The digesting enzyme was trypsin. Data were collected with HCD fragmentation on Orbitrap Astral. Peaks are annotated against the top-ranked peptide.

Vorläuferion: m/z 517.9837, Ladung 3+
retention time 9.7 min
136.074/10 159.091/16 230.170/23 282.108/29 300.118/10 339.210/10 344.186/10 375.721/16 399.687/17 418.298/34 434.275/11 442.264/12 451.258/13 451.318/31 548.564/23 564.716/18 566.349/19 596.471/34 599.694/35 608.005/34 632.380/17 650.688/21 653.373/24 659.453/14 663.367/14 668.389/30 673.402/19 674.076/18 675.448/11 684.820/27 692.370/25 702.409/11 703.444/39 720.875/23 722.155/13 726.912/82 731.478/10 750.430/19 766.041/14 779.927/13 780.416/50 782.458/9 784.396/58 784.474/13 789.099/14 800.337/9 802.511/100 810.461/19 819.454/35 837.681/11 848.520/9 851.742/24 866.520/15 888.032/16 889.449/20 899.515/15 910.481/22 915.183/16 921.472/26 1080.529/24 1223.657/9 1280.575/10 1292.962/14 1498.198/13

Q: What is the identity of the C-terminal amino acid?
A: K, that is, lysine.

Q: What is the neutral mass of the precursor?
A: That works out to 1550.929 Da: (m/z − 1.00728) × 3.

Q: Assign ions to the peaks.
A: 451.318 (y1); 566.349 (y2); 653.373 (y3); 750.430 (y4); 375.721 (y4(2+)); 418.298 (b1); 703.444 (b3); 802.511 (b4); 675.448 (a3); 282.108 (int(PSD-H2O)); 300.118 (int(PSD)); 159.091 (Imm-W)

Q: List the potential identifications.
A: (+304.21)-LVWVPSDK(+304.21)
ID confidence: 0.98

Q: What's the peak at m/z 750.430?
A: The peak at m/z 750.430 comes from y4, that is, the last 4 residues (PSDK), charge 1+.

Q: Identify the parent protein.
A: Myosin-9 (MYH9, P35579), residues 31 to 38.

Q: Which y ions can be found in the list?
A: y1, y2, y3 and y4.